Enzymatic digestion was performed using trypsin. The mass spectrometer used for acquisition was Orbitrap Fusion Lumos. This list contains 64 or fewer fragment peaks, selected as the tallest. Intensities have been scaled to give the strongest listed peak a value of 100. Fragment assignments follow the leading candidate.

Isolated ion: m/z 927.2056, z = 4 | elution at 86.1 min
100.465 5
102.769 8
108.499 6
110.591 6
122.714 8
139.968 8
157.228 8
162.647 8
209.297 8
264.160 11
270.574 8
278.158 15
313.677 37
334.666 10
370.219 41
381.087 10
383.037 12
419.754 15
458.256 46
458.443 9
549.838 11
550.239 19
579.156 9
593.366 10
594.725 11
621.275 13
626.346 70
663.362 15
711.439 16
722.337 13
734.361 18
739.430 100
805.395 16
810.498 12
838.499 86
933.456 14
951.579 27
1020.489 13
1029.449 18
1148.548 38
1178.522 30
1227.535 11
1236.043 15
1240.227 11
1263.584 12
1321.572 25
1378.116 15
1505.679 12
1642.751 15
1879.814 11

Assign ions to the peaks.
- 458.256: b2
- 550.239: y4
- 621.275: y5
- 626.346: b4
- 711.439: a5
- 734.361: y6
- 739.430: b5
- 805.395: y7
- 810.498: a6
- 838.499: b6
- 933.456: y8
- 951.579: b7
- 1020.489: y9
- 1029.449: y18^2
- 1148.548: y11
- 1178.522: y21^2
- 1227.535: y22-NH3^2
- 1236.043: y22^2
- 1263.584: y12
- 1321.572: y24^2
- 1378.116: y25^2
- 1505.679: y14

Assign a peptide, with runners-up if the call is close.
(+229.16)-NNPAIVIIGNN(+0.98)GQIHYDHQNDGASQALASC(+57.02)QR
ID confidence: 95%
Alternative assignments: none

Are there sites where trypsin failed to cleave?
Missed sites: 0.

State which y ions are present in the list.
y4, y5, y6, y7, y8, y9, y11, y12, y14, y18, y21, y22, y24 and y25.

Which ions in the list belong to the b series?
b2, b4, b5, b6 and b7.

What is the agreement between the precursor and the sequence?
The m/z should be 927.2052 in theory, so the error is +0.4 ppm.